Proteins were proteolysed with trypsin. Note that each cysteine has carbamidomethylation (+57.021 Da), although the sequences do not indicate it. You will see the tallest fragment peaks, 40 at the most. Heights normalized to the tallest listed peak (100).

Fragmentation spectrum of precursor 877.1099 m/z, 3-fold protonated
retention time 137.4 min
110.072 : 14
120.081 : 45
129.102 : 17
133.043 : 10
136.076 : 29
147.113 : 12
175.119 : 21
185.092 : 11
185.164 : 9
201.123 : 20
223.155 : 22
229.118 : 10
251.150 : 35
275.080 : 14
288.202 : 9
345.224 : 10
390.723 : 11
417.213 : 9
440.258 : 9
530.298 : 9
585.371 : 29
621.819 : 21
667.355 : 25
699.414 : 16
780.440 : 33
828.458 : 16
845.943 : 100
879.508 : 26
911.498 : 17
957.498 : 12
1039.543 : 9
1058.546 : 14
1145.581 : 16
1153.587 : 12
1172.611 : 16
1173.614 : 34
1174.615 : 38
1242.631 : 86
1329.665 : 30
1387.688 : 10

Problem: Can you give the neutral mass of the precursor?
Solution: Applying (m/z − 1.00728) × 3 yields 2628.308 Da.

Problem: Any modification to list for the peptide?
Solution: The answer is no.

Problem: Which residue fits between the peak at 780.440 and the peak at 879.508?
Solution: Observed difference: 99.068. Matching residue: valine (V). Residue mass: 99.068.

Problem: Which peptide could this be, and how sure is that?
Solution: {"HLPTAFIVCNFSPSTEENPSLLR": "99%"}

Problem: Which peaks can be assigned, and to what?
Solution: 1242.631 [y11+] | 120.081 [imm. F] | 251.150 [b2+] | 780.440 [b7+] | 1329.665 [y12+] | 585.371 [y5+] | 879.508 [b8+] | 667.355 [b6+] | 223.155 [a2+] | 175.119 [y1+] | 621.819 [y11++] | 201.123 [SL internal] | 828.458 [y7+] | 1145.581 [y10+] | 699.414 [y6+] | 110.072 [imm. H] | 1058.546 [y9+] | 275.080 [CN internal] | 1153.587 [b10+] | 957.498 [y8+] | 185.092 [SP internal] | 390.723 [b7++] | 133.043 [imm. C(cam)] | 1387.688 [b12+] | 417.213 [PTAF internal] | 288.202 [y2+] | 440.258 [b8++] | 530.298 [PTAFI internal] | 1039.543 [b9+]